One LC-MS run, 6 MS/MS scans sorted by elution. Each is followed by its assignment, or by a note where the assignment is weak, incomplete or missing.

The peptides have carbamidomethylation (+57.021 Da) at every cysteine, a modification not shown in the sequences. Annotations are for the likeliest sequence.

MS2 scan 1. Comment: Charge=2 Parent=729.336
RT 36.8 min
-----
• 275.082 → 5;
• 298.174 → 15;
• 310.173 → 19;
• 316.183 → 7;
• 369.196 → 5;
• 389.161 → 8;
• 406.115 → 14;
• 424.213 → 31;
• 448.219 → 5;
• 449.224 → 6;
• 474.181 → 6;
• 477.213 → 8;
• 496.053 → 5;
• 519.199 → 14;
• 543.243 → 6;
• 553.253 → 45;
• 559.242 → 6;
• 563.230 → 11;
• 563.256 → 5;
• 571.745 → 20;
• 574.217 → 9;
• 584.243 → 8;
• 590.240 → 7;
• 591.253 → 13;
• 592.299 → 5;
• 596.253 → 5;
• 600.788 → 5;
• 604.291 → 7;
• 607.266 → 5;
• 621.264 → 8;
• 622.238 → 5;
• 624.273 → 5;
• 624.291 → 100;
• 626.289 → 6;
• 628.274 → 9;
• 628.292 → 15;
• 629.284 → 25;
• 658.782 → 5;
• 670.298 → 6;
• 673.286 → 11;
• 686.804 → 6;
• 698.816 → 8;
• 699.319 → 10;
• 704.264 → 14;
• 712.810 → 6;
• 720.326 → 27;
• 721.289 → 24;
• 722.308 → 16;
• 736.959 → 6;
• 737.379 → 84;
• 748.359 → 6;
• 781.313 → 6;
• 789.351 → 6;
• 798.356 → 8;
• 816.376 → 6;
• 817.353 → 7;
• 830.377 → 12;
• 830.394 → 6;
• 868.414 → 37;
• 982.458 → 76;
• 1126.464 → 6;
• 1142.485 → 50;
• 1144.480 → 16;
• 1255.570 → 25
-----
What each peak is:
- 298.17: b3-H2O+
- 310.17: y2+
- 316.18: b3+
- 369.20: y6++
- 406.12: int CNM
- 424.21: y3+
- 519.20: int LCNM
- 553.25: y4+
- 563.23: y9-NH3++
- 571.75: y9++
- 607.27: y5-NH3+
- 624.29: y5+
- 628.29: y10++
- 670.30: y11-NH3++
- 704.26: b6-NH3+
- 720.33: parent-H2O++
- 721.29: b6+
- 737.38: y6+
- 816.38: b7-H2O+
- 817.35: b7-NH3+
- 868.41: y7+
- 982.46: y8+
- 1142.49: y9+
- 1255.57: y10+
Likeliest peptide: TTLCNMLAENYK 99%

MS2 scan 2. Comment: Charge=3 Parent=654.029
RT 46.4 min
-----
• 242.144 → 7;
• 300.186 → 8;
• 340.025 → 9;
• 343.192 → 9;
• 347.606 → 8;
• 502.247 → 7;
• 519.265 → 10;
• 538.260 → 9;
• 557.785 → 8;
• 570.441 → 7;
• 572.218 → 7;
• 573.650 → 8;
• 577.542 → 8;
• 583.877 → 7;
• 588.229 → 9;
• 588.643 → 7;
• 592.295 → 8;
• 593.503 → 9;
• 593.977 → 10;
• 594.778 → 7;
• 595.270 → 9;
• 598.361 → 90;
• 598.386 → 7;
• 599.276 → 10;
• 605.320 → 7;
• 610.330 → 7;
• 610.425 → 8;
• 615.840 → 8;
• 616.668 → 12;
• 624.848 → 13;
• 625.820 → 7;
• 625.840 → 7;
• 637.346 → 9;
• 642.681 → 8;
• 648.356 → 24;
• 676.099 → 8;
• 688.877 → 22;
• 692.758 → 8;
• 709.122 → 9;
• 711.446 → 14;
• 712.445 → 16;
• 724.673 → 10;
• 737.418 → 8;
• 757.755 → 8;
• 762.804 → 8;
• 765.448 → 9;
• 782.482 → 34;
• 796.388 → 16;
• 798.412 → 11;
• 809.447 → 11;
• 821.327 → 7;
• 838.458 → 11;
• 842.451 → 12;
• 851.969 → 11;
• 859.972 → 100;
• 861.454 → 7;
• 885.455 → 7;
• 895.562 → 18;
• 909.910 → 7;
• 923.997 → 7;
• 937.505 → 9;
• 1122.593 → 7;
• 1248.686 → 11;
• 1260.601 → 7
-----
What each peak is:
- 242.14: b2+
- 343.19: b3+
- 573.65: y15+++
- 598.36: y5+
- 615.84: y11-H2O++
- 624.85: y11++
- 648.36: parent-NH3+++
- 688.88: y12++
- 711.45: y6+
- 765.45: y7-NH3+
- 782.48: y7+
- 809.45: y14++
- 859.97: y15++
- 895.56: y8+
- 924.00: y16++
- 1248.69: y11+
Likeliest peptide: IQTQLQTDHLAIPVINR 99%

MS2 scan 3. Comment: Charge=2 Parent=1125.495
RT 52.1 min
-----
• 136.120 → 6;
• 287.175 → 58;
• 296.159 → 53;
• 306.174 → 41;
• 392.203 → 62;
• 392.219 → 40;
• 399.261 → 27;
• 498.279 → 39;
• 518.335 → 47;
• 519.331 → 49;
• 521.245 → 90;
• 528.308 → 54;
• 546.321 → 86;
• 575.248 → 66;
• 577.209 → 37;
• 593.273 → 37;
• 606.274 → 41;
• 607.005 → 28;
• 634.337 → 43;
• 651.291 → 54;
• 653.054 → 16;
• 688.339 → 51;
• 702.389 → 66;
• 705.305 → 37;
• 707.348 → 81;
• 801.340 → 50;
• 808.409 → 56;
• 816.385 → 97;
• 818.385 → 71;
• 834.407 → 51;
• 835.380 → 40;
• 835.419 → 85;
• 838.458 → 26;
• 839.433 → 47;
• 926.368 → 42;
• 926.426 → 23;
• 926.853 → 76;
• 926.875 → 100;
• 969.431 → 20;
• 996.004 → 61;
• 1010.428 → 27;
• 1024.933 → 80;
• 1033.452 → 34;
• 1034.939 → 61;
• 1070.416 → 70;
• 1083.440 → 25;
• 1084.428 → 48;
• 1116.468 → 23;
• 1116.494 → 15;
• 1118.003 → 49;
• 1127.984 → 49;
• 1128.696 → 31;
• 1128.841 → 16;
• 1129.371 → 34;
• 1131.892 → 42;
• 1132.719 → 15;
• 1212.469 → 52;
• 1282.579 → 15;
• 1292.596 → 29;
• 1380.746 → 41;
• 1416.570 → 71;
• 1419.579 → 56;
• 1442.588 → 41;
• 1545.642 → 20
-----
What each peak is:
- 287.18: y3-H2O+
- 392.22: y4+
- 399.26: b4+
- 521.25: y5+
- 528.31: b5-H2O+
- 546.32: b5+
- 634.34: y6+
- 688.34: b6-H2O+
- 808.41: y8+
- 834.41: b7+
- 926.37: y16++
- 1024.93: y18-NH3++
- 1033.45: y18++
- 1083.44: y10+
- 1116.49: parent-H2O++
- 1282.58: b11+
- 1416.57: y13+
- 1442.59: b12+
Likeliest peptide: LATIFCQGFEDCSSIESSAK 90%

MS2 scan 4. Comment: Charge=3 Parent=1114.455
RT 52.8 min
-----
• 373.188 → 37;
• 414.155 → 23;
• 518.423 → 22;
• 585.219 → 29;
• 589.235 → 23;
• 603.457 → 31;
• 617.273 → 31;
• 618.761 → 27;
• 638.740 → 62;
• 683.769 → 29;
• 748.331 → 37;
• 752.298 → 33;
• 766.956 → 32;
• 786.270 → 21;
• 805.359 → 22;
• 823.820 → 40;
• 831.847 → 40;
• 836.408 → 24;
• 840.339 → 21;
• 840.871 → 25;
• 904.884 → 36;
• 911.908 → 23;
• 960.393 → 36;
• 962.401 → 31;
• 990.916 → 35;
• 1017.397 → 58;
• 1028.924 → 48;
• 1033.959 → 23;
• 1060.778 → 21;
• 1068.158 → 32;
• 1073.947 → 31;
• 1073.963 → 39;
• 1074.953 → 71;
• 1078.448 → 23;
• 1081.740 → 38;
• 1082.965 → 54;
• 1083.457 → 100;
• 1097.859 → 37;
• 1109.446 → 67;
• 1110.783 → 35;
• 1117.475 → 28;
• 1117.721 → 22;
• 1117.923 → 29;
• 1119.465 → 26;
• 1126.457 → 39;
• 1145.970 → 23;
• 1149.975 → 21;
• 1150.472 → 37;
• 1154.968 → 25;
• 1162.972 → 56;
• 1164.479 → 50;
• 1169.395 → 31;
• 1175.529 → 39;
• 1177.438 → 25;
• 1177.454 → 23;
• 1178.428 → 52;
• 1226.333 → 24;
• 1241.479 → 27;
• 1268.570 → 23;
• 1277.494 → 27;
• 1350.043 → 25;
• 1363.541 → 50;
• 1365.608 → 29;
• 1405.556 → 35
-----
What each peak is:
- 589.24: y9++
- 617.27: y4+
- 748.33: y5+
- 823.82: y14-NH3++
- 960.39: y7+
- 1017.40: y8+
- 1073.96: b19-H2O++
- 1082.97: b19++
- 1119.47: y19-NH3++
- 1162.97: b20++
- 1177.45: y9+
- 1363.54: y11+
- 1405.56: y24-NH3++
Likeliest peptide: TSYYSVDDRDETFVQDGSVCGPDMYCFK 60%; alternatively other 40%

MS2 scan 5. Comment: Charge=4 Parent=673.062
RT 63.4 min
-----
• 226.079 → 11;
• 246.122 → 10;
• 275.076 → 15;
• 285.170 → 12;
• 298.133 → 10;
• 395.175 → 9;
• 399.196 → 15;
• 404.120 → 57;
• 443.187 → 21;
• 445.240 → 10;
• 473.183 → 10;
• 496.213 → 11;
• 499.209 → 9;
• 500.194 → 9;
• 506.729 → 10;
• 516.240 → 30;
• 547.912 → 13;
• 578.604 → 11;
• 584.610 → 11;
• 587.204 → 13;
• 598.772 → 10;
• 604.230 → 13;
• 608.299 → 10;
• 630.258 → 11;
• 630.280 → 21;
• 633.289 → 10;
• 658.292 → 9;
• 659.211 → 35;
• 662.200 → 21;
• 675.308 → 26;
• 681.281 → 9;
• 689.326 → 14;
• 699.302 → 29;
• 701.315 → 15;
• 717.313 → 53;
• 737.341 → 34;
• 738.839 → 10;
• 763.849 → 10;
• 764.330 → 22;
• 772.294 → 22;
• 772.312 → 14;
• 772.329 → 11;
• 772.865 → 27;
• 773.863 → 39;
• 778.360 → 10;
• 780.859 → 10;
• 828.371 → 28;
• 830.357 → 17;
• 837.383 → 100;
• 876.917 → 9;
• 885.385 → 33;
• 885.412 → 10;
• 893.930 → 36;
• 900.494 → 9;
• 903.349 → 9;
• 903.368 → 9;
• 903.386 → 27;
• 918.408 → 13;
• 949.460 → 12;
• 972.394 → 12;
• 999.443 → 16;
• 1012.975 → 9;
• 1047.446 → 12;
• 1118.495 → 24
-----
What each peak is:
- 275.08: b2+
- 399.20: y3+
- 404.12: b3+
- 516.24: int SWLE
- 630.28: b5+
- 658.29: y5-NH3+
- 675.31: y5+
- 699.30: b6-H2O+
- 717.31: b6+
- 737.34: y12++
- 763.85: y13-H2O++
- 772.33: y6-H2O+
- 772.87: y13++
- 828.37: y14-H2O++
- 837.38: y14++
- 885.39: b7-H2O+
- 885.41: y15-NH3++
- 893.93: y15++
- 903.39: b7+
- 918.41: y7+
- 999.44: b8-NH3+
- 1047.45: y8+
- 1118.50: y9+
Likeliest peptide: CNELLSWLEANQLAEKDEFDHK 99%

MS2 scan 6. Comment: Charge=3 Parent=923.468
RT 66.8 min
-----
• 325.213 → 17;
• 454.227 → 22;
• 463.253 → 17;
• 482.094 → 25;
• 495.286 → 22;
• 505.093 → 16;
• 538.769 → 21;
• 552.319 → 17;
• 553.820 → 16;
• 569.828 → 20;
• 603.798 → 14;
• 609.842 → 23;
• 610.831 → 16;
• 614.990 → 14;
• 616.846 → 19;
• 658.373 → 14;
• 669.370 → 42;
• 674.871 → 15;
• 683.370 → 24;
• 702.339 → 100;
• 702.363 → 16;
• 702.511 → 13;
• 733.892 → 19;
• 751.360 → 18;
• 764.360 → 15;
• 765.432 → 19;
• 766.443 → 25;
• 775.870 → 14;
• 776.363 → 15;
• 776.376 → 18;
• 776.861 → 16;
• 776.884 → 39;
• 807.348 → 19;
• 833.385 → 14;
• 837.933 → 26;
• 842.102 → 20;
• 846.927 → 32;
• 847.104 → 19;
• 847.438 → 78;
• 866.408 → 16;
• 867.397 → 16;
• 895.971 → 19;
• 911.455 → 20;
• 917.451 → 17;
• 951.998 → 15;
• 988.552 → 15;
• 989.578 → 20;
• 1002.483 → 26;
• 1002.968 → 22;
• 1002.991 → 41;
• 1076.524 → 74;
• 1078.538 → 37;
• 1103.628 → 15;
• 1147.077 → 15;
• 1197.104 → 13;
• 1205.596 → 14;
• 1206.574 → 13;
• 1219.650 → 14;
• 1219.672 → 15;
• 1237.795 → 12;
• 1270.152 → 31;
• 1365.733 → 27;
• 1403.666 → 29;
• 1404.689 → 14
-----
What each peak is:
- 454.23: int PQLD
- 538.77: y9++
- 552.32: b10++
- 609.84: b11++
- 683.37: b12++
- 702.34: y12++
- 751.36: y6+
- 765.43: b7+
- 775.87: y13++
- 776.38: y13++ M+1
- 833.39: y14++
- 837.93: b15-H2O++
- 846.93: b15++
- 866.41: y7+
- 917.45: parent-H2O+++
- 952.00: b17++
- 1002.48: y17++
- 1002.99: y17++ M+1
- 1076.52: y9+
- 1103.63: b10+
- 1205.60: y10+
- 1365.73: b12+
- 1403.67: y12+
Likeliest peptide: TEPVKPIPQLDFPTEPLDCLTTTR 90%

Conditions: Experimental condition: organism: Macaca fascicularis; material: sperm. Protein digestion was performed with trypsin. Acquisition was done on timsTOF Pro.